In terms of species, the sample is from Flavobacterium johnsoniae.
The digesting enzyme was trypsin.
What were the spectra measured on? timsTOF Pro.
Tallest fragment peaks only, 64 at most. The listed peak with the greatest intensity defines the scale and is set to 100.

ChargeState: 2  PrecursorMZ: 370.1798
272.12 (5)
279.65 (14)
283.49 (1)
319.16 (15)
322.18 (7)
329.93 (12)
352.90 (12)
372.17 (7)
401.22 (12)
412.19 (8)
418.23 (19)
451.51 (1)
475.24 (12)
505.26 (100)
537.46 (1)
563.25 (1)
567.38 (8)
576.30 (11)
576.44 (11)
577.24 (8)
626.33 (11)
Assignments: 319.16 [y3 +GDK] | 418.23 [y4 +V] | 505.26 [y5 +S] | 576.30 [y6 +A] | 272.12 [internal-VGD]
Proposed sequence: YASVGDK (confidence 90%)
PTMs: none
Mass error: -13.2 ppm
Protein: Large ribosomal subunit protein uL14 (rplN, A5FMZ0)
Residues: 32-38